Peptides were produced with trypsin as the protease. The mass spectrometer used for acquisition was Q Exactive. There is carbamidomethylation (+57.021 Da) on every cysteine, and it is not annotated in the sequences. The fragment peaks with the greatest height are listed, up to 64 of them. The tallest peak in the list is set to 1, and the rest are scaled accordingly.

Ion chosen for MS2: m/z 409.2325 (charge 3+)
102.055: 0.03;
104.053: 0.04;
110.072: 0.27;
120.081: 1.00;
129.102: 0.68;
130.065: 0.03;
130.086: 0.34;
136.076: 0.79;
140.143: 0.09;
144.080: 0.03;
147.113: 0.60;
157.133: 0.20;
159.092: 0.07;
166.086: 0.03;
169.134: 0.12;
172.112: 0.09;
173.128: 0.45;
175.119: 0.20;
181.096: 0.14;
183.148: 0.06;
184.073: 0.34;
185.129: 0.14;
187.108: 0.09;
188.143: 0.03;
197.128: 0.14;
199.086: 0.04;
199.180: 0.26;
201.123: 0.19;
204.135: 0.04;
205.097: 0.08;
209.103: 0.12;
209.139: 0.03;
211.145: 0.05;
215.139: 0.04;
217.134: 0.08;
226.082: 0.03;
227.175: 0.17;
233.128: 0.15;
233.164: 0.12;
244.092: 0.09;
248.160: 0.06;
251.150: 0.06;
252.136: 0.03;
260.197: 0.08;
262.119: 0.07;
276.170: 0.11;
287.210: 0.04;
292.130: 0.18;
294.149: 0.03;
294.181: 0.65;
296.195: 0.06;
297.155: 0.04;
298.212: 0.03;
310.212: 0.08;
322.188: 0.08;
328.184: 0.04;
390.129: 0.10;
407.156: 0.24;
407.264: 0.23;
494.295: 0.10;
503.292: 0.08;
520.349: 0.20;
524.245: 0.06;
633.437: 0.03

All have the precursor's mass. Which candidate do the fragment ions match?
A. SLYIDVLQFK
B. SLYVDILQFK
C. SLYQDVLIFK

Which one? C, SLYQDVLIFK. b and y ions that find a matching peak: 3 for A, 3 for B and 7 for C.

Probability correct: 0.99
Peaks accounted for: 120.081 Imm-F; 129.102 y1-H2O; 130.086 y1-NH3; 136.076 Imm-Y; 147.113 y1; 173.128 a2; 199.180 internal LI-CO; 201.123 b2; 204.135 y3 2+; 227.175 internal LI; 244.092 internal QD; 276.170 y2-H2O; 292.130 internal YQ; 294.181 y2; 310.212 y5 2+; 328.184 internal DVL; 407.156 internal YQD; 407.264 y3; 520.349 y4